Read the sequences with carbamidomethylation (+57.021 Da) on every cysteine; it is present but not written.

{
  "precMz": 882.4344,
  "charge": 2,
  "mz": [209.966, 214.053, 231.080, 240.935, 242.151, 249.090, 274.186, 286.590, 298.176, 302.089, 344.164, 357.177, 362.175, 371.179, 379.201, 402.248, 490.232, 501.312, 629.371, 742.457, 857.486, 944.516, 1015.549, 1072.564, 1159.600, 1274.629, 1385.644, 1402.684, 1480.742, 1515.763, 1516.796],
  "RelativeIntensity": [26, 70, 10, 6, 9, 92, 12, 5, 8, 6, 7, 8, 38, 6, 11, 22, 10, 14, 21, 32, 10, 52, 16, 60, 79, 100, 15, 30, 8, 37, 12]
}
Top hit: TM[Oxidation]LQDSGASDLQVQVR (prob. 0.99)
Calculated monoisotopic mass: 1762.8520 Da; Precursor error: +1.3 ppm; Bonds covered: 13 of 15; Measured neutral mass: 1762.854 Da; Stretches of unproven order: T1-M2, V15-R16
Matched peaks: 274.186 [y2]; 402.248 [y3]; 501.312 [y4]; 629.371 [y5]; 742.457 [y6]; 857.486 [y7]; 944.516 [y8]; 1015.549 [y9]; 1072.564 [y10]; 1159.600 [y11]; 1274.629 [y12]; 1402.684 [y13]; 1515.763 [y14]; 249.090 [b2]; 362.175 [b3]; 490.232 [b4]; 1385.644 [y13-NH3]; 231.080 [b2-H2O]; 298.176 [b3-CH4SO]; 344.164 [b3-H2O]; 242.151 [LQ internal]; 357.177 [LQD internal]

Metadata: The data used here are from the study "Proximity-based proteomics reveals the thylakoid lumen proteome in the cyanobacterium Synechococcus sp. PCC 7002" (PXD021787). The study covers Synechococcus sp. and Picosynechococcus sp. PCC 7002. Sample conditions: strain: PCC 7002; material: cells; medium: A+ medium, 37 °C, continuous light; treatment: biotin-phenol 2.5 mM 30 min then H2O2 10 mM 1 min (APEX2 labelling); extract: streptavidin enrichment of biotinylated proteins, on-bead trypsin digest. Protease for the digest: trypsin. Run on Q Exactive HF-X. These are deconvoluted peaks, so an ion of higher charge, the precursor included, can appear at its 1+ m/z.